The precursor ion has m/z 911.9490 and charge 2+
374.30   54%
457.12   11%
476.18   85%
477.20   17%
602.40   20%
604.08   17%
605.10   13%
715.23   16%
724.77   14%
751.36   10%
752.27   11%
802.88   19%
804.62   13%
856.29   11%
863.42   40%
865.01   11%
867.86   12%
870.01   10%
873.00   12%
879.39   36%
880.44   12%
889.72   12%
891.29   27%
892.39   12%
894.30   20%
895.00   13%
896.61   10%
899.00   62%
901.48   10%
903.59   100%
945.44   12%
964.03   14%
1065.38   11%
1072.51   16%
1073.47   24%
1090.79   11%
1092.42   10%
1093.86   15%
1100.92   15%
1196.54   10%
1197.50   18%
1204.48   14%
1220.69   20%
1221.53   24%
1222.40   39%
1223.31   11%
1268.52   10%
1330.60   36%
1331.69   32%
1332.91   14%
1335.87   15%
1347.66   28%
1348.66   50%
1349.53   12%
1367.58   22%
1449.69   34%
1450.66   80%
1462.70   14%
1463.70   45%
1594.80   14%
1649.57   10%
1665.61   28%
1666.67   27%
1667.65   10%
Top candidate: (+229.16)-MDQFGNGLEIDQAR, confident, 99%
Modifications: a TMT 6/10/11-plex tag on the N-terminus; Formula: C74[13C]4H124N21[15N]O26S; Theoretical neutral mass: 1821.8882 Da; Precursor mass error: -2.6 ppm; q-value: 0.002; Precursor neutral mass: 1821.883 Da; Residues the ladder does not order: G5-N6, G7-L8, I10-D11, Q12-R14
Ions assigned:
374.30	y3
476.18	b2
477.20	b2 isotope
602.40	y5
604.08	b3
751.36	b4
894.30	a6
901.48	y8
1072.51	y10
1092.42	b8
1204.48	b9-17
1221.53	b9
1347.66	y12
1449.69	b11
1462.70	y13

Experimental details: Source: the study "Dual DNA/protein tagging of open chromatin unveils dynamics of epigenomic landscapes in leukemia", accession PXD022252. Sample species: Homo sapiens. The sample: material: nuclear lysate; extract: streptavidin enrichment of biotin-tagged chromatin proteins. Proteolysis: trypsin. Instrument: LTQ Orbitrap (fragmentation by CID). The fragment scans are low resolution (about ±0.5 m/z).